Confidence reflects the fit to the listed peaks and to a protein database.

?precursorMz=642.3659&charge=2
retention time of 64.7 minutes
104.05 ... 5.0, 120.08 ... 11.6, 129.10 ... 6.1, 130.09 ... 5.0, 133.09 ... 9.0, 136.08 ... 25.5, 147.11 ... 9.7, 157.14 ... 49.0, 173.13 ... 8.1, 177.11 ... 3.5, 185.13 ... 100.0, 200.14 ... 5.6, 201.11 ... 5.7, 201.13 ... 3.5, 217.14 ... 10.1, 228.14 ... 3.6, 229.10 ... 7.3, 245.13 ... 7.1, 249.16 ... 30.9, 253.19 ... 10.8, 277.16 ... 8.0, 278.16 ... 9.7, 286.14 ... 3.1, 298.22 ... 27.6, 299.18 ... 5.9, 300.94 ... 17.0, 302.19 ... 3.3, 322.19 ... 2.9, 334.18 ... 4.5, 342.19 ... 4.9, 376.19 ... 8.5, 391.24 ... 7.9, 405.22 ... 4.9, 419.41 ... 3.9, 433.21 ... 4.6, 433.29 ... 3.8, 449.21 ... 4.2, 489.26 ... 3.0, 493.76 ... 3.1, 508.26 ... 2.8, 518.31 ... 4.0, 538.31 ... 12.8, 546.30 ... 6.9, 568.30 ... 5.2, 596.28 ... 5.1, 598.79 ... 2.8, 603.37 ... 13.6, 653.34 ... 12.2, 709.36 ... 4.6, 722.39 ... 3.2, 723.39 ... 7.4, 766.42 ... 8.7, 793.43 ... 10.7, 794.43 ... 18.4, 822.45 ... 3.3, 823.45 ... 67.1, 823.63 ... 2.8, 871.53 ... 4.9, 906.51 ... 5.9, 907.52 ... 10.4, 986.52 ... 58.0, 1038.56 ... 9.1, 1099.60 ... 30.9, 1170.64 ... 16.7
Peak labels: 147.11 = y1, 278.16 = y2, 391.24 = y3, 538.31 = y4, 653.34 = y5, 766.42 = y6, 823.45 = y7, 986.52 = y8, 493.76 = y8++, 1099.60 = y9, 1170.64 = y10, 185.13 = b2, 298.22 = b3, 518.31 = b5, 129.10 = y1-H2O, 130.09 = y1-NH3, 157.14 = a2, 245.13 = LM internal, 249.16 = LY-CO internal, 277.16 = LY internal, 286.14 = GID internal, 334.18 = LYG internal, 376.19 = IDF internal, 405.22 = ALYG internal, 433.21 = GIDF internal, 449.21 = YGID internal, 104.05 = imm M, 120.08 = imm F, 136.08 = imm Y
Rank 1: IALYGIDFLMK - secure, 99%
Theoretical neutral mass: 1282.6995 Da
Precursor mass error: +13.8 ppm
Bond coverage: 10 of 10
Taxon: Carnobacterium divergens
Observed mass: 1282.717 Da

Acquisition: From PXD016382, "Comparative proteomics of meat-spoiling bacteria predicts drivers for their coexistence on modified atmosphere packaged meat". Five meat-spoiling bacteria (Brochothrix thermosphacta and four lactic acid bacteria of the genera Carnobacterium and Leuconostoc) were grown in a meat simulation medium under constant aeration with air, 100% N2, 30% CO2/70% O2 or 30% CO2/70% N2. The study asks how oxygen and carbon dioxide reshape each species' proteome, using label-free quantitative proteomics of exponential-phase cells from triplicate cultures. Sample conditions: material: bacterial cells; medium: meat simulation medium; time: exponential growth phase. Digestion enzyme: trypsin. Instrument: Q Exactive HF-X, HCD.